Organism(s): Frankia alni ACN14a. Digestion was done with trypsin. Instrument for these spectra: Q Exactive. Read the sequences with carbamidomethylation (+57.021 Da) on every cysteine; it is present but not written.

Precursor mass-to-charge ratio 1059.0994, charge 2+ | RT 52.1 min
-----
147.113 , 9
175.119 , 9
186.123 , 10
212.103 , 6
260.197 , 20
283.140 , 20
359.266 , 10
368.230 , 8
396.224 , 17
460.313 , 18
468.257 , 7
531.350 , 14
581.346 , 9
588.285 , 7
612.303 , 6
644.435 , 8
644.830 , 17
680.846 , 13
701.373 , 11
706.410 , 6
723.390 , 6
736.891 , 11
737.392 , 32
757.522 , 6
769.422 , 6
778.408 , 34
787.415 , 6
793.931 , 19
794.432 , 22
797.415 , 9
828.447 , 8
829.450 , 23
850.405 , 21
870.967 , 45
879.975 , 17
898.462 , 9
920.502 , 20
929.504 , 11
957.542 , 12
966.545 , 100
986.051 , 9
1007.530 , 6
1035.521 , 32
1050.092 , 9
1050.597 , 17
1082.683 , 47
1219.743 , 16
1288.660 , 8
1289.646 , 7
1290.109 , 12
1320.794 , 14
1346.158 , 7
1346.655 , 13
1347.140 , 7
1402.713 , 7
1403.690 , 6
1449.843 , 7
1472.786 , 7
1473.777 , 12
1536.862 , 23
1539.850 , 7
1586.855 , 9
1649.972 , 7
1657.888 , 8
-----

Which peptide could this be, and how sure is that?
GKPGGALSETHPVELLATVLK (99%)

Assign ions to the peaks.
147.113 y1, 186.123 b2, 212.103 internal PGG, 260.197 y2, 283.140 internal PGGA, 359.266 y3, 396.224 internal PGGAL, 460.313 y4, 468.257 b6, 531.350 y5, 581.346 b7, 644.435 y6, 680.846 b14^2+, 737.392 b15^2+, 757.522 y7, 769.422 a9, 793.931 b16^2+, 794.432 b16^2+ M+1, 797.415 b9, 829.450 b17^2+, 870.967 b18-H2O^2+, 879.975 b18^2+, 898.462 b10, 920.502 b19-H2O^2+, 929.504 b19^2+, 957.542 y19-H2O^2+, 966.545 y19^2+, 986.051 b20^2+, 1007.530 a11, 1035.521 b11, 1050.092 prec-H2O^2+, 1050.597 prec-NH3^2+, 1082.683 y10, 1219.743 y11, 1320.794 y12, 1449.843 y13, 1473.777 b15, 1536.862 y14, 1586.855 b16, 1657.888 b17

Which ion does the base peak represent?
m/z 966.545, ion y19^2+, the last 19 residues (PGGALSETHPVELLATVLK), charge 2+.

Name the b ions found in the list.
b2, b6, b7, b9, b10, b11, b14, b15, b16, b17, b18, b19 and b20.